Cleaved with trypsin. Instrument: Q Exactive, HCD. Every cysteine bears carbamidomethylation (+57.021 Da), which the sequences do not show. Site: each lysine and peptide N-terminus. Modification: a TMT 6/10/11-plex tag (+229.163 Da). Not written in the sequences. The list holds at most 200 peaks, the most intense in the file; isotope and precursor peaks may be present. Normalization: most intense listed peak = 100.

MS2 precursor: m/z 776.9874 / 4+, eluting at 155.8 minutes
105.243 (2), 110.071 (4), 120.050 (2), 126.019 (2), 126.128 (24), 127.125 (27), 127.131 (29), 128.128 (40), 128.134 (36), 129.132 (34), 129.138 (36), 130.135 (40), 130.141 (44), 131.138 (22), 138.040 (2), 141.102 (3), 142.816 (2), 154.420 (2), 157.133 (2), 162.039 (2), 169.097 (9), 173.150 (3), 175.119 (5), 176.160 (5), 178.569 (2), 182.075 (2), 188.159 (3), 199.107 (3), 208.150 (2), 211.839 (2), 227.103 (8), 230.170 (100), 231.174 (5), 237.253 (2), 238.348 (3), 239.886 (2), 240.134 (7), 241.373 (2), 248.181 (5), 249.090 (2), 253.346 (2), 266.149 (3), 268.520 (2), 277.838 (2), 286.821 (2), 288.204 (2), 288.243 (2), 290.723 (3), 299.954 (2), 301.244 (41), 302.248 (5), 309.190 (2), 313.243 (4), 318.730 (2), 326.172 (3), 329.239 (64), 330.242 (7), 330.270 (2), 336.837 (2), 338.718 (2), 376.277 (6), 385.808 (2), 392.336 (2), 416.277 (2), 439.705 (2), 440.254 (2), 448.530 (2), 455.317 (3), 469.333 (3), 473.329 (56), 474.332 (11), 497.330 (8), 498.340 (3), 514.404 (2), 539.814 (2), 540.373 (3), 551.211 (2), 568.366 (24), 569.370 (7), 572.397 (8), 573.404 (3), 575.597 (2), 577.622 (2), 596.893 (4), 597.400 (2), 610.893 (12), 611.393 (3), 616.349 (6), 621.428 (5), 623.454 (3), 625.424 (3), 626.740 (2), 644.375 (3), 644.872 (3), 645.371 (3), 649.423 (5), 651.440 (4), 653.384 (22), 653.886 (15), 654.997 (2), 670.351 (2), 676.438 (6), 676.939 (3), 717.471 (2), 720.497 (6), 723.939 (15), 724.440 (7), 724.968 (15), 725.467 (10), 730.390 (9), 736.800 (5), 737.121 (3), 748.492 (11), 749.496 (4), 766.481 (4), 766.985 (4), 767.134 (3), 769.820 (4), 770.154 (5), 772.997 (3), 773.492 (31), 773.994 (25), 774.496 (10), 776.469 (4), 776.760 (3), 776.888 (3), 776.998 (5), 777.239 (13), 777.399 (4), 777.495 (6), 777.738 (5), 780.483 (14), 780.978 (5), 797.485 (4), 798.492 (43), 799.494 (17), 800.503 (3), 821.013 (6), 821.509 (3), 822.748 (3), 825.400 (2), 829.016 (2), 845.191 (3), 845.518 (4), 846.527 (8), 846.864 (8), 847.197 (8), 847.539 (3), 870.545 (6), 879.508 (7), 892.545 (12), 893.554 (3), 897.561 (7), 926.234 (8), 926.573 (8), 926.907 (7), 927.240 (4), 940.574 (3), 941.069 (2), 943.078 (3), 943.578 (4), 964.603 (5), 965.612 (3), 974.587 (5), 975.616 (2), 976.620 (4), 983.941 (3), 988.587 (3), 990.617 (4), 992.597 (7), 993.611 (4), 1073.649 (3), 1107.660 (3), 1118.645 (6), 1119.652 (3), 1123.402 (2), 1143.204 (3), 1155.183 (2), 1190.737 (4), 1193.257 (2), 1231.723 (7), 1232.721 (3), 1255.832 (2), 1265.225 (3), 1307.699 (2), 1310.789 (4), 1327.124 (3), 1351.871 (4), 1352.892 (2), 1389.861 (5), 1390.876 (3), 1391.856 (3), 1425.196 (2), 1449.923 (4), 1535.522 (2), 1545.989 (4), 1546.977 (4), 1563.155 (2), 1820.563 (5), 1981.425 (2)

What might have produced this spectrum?
VPAAPPTKPEIPPPKVPEVPK (0.99)

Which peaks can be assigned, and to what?
tag ion (230.17); b1 (329.24); y2 (473.33); tag reporter (130.14); y5 (798.49); a1 (301.24); tag reporter (130.14); tag reporter (128.13); tag reporter (128.13); tag reporter (129.14); tag reporter (129.13); y10 2+ (773.49); tag reporter (127.13); tag reporter (127.13); y10 2+ 13C (773.99); b4 (568.37); tag reporter (126.13); tag reporter (131.14); y5 13C (799.49); y9 2+ (724.97); b10 2+ (723.94); b11 2+ (780.48); p 4+ 13C (777.24); b8 2+ (610.89); y2 13C (474.33); internal-PPPKV (748.49); y9 2+ 13C (725.47); y10 2+ 13C2 (774.50); internal-PA (169.10); y17 3+ 13C (846.86); internal-PE (227.10); b3 (497.33); y20 3+ 13C (926.57); y3 (572.40); y17 3+ (846.53); y17 3+ 13C2 (847.20); y20 3+ (926.23); b4 13C (569.37); b1 13C (330.24); y20 3+ 13C2 (926.91); y6 (897.56); b10 2+ 13C (724.44); internal-PPTKPE (879.51); internal-PAA (240.13); y1 (376.28); y8 2+ (676.44); p 4+ 13C2 (777.50); p 4+ 13C3 (777.74); b15 3+ (736.80); b11 2+ 13C (780.98); internal-PPPK (649.42); b16 3+ 13C (770.15); a1 13C (302.25); tag ion 13C (231.17); p 4+ (777.00); y13 2+ 13C (943.58); y8 (1351.87); y10 (1545.99); b18 3+ 13C (845.52); y20 3+ 13C3 (927.24); internal-PPPKV 13C (749.50); internal-PPKV (651.44); b16 3+ (769.82); y10 13C (1546.98); b8 2+ 13C (611.39); y13 2+ (943.08); internal-PT (199.11); y8 2+ 13C (676.94); internal-APP (266.15); y17 3+ 13C3 (847.54); y5 13C2 (800.50); a3 (469.33); internal-PA-CO (141.10); b18 3+ (845.19); internal-VPE (326.17); y2-H2O (455.32); a4 (540.37); b3 13C (498.34); y3 13C (573.40); y8 13C (1352.89); b12 2+ (829.02)